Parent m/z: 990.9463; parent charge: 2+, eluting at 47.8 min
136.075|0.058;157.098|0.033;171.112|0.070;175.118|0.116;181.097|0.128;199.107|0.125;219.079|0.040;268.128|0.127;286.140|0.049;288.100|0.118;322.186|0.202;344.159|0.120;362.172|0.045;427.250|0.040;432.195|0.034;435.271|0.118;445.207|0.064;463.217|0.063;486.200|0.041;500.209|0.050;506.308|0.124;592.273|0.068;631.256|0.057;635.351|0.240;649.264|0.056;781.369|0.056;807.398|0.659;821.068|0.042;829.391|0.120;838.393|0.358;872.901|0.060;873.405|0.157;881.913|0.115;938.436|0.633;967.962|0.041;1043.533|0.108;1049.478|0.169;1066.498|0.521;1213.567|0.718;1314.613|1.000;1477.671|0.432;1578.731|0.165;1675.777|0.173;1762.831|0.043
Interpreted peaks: 175.12 y1, 322.19 y2, 435.27 y3, 506.31 y4, 635.35 y5, 807.40 y7, 938.44 y8, 1066.50 y9, 1213.57 y10, 1314.61 y11, 1477.67 y12, 1578.73 y13, 1675.78 y14, 838.39 y14^2, 881.91 y15^2, 219.08 b2, 1049.48 y9-17, 829.39 y14-18^2, 872.90 y15-18^2, 288.10 b3-18, 486.20 b5-18, 649.26 b6-18, 171.11 int. PT-28, 181.10 int. PT-18, 199.11 int. PT, 268.13 int. SPT-18, 286.14 int. SPT, 344.16 int. PTY-18, 362.17 int. PTY, 463.22 int. PTYT, 136.08 Y immonium
Proposed sequence: MSSPTYTFQMGDEALFR, 0.99
Calculated mass: 1979.8757 Da
Precursor error: +1.2 ppm
Intensity explained: 90%
Bonds covered: 14 of 16
From protein: Contactin (NEZAVI_LOCUS3343, A0A9P0E9G8)
Protein positions: 1182-1198
Measured neutral mass: 1979.878 Da
Stretches of unproven order: M1-S2, G11-D12

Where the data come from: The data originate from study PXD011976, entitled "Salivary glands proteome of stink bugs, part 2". This sample is of Nezara viridula origin. Experimental condition: material: salivary glands; sex and stage: mature female; extract: soluble protein extract, trypsin digest. Proteolysis was carried out with trypsin. Measurements were performed with Q Exactive Plus as the instrument.